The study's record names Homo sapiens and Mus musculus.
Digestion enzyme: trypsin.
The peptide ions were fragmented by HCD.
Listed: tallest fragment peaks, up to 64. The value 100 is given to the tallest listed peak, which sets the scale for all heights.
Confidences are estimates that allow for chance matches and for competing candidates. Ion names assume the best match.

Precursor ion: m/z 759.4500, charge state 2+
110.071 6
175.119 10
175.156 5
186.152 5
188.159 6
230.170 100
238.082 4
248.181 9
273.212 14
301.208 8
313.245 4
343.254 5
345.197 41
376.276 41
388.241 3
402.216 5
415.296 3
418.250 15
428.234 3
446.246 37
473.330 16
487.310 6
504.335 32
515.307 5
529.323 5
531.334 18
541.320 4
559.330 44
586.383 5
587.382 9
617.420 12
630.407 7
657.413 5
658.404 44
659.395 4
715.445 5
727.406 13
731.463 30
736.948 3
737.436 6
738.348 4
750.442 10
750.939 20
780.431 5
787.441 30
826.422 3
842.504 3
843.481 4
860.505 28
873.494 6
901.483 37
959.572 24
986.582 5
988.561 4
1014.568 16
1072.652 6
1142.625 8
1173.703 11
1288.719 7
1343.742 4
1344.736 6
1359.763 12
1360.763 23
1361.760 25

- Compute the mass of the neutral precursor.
  (m/z − 1.00728) × 2 = 1516.885 Da.

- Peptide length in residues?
  Number of residues: 9.

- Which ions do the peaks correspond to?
  whole tag 230.170, b4 658.404, b3 559.330, y1 376.276, b1 345.197, b2 446.246, b6 901.483, y2 504.335, y4 731.463, b5 787.441, y5 860.505, y6 959.572, parent-NH3++ 750.939, a3 531.334, b7 1014.568, a2 418.250, y3 617.420, y8 1173.703, parent-H2O++ 750.442, b8 1142.625, a4 630.407, a6 873.494, y7 1072.652, y2-NH3 487.310, y5-NH3 843.481, b3-H2O 541.320, b2-H2O 428.234

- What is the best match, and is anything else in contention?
  [TMT6plex]-DTIVENIQK[TMT6plex] (99%)